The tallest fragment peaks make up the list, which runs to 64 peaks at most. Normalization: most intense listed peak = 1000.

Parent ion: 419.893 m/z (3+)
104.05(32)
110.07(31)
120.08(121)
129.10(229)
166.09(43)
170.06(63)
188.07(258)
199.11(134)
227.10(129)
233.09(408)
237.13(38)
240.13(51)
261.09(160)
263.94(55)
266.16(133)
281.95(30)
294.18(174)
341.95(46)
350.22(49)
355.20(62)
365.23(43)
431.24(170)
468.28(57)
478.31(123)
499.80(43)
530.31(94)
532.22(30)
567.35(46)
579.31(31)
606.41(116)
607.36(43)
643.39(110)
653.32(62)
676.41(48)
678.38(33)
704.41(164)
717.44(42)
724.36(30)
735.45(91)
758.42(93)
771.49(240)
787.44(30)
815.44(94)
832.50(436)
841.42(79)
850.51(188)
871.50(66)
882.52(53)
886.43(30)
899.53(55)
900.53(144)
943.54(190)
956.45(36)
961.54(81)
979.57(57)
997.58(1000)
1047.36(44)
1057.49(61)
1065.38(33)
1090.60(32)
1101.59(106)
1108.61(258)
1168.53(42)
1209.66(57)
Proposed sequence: MEPEKLVHKF [99%]
PTMs: none | Theoretical neutral mass: 1256.6587 Da | Matched intensity: 57% | Cleavages seen: 8 of 9 | Protein: Neurabin-2 (PPP1R9B, Q96SB3) | Residues: 662-671 | Precursor neutral mass: 1256.657 Da | Stretches of unproven order: M1-E2
Labelled peaks:
104.05,imm. M
110.07,imm. H
120.08,imm. F
166.09,y1
199.11,internal-EP-CO
227.10,internal-EP
233.09,a2
237.13,internal-VH
261.09,b2
266.16,internal-HK
294.18,y2
350.22,internal-LVH
355.20,internal-PEK
365.23,internal-VHK
431.24,y3
468.28,internal-PEKL
478.31,internal-KLVH
530.31,y4
567.35,internal-PEKLV
643.39,y5
704.41,internal-PEKLVH
771.49,y6
882.52,y7-H2O
900.53,y7
979.57,y8-H2O
997.58,y8
1108.61,y9-H2O

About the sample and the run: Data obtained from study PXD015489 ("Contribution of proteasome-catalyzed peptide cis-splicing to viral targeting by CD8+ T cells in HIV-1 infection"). Source species: Homo sapiens. Cells lysed, HLA-I complexes immunoprecipitated with W6/32, peptides acid-eluted, RP-HPLC fractionated (odd/even pools without beta2-microglobulin), label-free LC-MS/MS on Orbitrap Fusion Lumos with de novo sequencing. Experimental condition: strain: C8166; material: T cell line cells; treatment: uninfected; extract: HLA class I-bound peptides (W6/32 immunoprecipitation). The samples were not digested with a protease. The instrument used was Orbitrap Fusion Lumos.